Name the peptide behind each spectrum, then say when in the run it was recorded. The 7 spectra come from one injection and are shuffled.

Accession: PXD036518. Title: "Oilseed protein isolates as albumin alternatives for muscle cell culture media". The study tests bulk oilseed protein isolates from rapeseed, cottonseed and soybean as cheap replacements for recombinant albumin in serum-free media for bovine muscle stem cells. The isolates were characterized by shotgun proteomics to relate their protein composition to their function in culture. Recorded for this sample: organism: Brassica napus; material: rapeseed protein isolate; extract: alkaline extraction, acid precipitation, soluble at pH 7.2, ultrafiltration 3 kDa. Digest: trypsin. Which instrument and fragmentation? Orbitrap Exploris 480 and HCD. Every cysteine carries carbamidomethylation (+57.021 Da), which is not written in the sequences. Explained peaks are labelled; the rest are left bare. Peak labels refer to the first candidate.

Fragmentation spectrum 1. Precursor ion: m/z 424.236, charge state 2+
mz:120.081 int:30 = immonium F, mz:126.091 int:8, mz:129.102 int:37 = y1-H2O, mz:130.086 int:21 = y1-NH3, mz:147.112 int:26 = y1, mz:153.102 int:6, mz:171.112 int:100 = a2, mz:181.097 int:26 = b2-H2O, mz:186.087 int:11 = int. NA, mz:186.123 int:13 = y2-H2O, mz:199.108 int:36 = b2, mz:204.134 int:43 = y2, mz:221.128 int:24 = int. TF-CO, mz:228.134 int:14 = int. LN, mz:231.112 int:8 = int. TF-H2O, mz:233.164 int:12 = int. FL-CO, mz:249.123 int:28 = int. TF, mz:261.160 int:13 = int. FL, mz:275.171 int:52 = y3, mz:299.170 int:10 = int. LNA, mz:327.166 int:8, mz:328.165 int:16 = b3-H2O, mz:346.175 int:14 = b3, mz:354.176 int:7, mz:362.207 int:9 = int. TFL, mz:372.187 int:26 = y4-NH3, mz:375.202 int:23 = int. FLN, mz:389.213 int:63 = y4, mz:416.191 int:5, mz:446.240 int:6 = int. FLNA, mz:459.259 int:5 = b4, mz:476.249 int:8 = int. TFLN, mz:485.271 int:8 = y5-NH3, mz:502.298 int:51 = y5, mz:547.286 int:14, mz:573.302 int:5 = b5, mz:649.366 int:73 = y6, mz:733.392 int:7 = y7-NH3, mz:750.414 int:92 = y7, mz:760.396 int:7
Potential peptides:
#1 PTFLNAGK, 99%
Eluted at 66.9 min

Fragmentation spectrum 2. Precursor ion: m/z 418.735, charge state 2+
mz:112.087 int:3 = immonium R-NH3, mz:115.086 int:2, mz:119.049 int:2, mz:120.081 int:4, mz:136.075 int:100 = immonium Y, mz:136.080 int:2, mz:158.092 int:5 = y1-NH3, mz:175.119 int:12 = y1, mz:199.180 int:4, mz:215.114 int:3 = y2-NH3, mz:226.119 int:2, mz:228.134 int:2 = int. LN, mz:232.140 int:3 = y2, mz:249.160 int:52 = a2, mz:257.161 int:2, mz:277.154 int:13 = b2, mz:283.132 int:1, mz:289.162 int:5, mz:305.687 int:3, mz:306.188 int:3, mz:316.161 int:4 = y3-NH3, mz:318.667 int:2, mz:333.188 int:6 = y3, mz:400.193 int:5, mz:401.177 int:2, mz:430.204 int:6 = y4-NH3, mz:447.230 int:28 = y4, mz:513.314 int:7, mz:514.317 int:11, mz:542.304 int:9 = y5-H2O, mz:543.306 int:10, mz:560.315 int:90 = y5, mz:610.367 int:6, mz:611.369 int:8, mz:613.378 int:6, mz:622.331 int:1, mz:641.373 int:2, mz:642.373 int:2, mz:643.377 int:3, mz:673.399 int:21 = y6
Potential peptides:
#1 YLLNTGR, 99%
Eluted at 37.1 min

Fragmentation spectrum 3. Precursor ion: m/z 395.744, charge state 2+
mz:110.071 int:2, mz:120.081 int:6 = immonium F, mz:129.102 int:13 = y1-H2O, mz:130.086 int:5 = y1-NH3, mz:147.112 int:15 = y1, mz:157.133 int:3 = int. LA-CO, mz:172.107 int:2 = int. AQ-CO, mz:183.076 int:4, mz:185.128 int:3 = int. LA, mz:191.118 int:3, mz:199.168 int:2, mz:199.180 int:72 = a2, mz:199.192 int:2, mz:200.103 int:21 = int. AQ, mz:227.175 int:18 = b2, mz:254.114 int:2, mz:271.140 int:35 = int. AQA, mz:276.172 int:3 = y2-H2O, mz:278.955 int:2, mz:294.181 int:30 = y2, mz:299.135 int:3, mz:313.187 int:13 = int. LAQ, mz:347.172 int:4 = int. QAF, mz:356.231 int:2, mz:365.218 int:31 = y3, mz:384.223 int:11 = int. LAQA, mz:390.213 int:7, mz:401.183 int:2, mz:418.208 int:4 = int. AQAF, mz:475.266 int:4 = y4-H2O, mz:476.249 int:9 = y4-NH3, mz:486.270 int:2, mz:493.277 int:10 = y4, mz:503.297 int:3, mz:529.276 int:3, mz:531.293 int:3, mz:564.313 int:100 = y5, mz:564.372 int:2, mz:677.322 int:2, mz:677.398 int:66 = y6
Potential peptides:
#1 ILAQAFK, 99%
Eluted at 38.2 min

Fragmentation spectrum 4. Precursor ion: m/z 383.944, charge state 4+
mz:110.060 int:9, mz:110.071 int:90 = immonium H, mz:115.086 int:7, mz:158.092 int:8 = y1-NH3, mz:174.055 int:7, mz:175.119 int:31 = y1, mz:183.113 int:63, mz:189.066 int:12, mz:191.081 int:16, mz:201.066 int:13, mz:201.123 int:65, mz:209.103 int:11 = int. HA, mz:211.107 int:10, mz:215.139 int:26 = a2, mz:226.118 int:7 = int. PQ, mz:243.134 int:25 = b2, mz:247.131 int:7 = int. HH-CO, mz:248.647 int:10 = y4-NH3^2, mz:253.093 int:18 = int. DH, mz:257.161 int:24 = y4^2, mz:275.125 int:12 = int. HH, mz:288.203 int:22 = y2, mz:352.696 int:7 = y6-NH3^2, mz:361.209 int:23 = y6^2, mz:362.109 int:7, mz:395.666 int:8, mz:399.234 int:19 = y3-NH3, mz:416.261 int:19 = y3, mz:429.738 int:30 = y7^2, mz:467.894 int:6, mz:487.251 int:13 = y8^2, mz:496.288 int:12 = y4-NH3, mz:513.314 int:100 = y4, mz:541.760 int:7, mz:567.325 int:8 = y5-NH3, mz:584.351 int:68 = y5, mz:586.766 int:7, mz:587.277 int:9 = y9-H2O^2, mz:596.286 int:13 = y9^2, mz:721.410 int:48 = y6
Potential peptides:
#1 IEVW(diox)DHHAPQLR, 90%
Eluted at 38.3 min

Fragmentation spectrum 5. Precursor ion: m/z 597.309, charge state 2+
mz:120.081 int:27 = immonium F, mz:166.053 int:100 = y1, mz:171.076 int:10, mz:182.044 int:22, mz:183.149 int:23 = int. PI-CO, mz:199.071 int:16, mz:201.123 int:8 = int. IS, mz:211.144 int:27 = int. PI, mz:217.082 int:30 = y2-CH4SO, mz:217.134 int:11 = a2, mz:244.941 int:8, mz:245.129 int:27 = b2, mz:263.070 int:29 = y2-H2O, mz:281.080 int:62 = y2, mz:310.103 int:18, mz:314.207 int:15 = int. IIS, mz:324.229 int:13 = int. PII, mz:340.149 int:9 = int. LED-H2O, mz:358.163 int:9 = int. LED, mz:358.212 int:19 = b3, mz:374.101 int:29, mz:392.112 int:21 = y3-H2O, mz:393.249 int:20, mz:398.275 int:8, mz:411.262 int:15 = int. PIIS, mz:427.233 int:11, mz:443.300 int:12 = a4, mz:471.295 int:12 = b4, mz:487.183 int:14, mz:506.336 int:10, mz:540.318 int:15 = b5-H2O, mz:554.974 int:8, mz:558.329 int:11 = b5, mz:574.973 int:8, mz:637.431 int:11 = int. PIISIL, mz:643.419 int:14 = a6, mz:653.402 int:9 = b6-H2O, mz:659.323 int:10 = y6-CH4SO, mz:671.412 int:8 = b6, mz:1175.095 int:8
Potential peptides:
#1 FPIISILEDM(ox), 99%
Eluted at 70.2 min

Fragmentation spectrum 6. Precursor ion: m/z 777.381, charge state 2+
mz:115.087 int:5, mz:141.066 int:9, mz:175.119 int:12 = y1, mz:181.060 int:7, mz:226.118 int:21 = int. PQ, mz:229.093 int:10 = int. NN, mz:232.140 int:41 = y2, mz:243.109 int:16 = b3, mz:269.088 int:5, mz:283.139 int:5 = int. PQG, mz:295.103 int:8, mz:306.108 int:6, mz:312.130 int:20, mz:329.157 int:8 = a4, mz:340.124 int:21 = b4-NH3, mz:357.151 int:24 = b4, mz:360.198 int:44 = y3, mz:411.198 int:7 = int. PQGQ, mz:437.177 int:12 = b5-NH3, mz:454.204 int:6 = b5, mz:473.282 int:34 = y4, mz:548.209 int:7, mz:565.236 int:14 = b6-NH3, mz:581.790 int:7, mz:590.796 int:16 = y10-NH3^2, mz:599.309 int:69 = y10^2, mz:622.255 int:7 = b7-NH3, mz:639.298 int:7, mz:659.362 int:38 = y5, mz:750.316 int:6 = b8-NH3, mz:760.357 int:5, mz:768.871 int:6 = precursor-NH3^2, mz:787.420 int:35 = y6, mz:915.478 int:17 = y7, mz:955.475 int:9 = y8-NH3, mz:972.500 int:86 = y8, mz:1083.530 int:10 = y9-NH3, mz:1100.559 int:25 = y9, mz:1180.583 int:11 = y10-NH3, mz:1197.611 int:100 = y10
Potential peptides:
#1 AGNNPQGQQWLQGR, 99%
Eluted at 38.4 min

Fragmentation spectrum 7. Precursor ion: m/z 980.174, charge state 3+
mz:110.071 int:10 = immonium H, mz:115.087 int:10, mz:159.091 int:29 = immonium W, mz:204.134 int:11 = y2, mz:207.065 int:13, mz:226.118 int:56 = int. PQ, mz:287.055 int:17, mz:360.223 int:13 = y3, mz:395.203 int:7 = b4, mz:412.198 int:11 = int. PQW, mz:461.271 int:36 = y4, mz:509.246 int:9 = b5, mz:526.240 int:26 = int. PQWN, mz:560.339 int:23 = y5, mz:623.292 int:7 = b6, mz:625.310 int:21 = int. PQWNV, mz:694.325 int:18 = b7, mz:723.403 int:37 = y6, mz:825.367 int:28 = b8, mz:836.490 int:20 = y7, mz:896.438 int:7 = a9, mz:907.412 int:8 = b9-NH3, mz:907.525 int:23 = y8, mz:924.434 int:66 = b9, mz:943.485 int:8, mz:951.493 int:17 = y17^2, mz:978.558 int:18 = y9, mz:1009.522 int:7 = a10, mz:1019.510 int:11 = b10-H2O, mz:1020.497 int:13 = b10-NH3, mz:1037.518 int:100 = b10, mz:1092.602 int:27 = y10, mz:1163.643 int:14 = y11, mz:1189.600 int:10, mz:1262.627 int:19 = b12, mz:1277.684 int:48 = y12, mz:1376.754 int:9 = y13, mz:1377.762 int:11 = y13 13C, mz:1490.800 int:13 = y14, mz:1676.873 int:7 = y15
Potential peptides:
#1 GSIHNNAMVLPQWNVNANAALYVTK(fo)GK, 90%
Eluted at 55.5 min